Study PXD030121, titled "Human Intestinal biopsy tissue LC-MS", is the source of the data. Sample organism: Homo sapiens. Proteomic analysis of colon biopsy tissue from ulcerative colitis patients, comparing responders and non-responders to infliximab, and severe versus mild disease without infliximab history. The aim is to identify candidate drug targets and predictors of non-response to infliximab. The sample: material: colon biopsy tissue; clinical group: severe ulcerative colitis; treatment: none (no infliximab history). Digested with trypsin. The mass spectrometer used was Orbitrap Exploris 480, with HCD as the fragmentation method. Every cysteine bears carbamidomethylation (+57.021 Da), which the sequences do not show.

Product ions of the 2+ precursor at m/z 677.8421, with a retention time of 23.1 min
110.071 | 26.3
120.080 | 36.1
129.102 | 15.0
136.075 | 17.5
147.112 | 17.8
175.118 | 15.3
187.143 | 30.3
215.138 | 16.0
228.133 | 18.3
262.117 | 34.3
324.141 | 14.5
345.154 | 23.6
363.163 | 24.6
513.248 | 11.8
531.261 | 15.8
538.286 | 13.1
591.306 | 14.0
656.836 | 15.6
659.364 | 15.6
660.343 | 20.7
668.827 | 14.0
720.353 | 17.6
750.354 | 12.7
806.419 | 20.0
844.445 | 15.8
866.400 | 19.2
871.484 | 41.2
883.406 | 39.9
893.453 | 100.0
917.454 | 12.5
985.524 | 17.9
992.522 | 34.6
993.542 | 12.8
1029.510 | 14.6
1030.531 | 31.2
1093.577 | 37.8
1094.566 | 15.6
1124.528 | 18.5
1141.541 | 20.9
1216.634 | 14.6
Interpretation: FNTVSESGTATLK
Match confidence: 0.90
Modifications: none
Chemical formula: C58H95N15O22
Monoisotopic mass: 1353.6776 Da
Error: -5.9 ppm
Backbone bonds with an ion: 5 of 12
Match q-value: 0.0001
Protein: Uncharacterized protein C6orf132 (C6orf132, Q5T0Z8)
Residues: 58-70
Marked peaks:
- 120.080: imm. F
- 129.102: y1-H2O+
- 147.112: y1+
- 187.143: int(TL-CO)
- 215.138: int(TL)
- 262.117: b2+
- 345.154: b3-H2O+
- 363.163: b3+
- 531.261: b5-H2O+
- 538.286: y11-H2O++
- 659.364: y7-H2O+
- 806.419: y8+
- 893.453: y9+
- 992.522: y10+
- 1093.577: y11+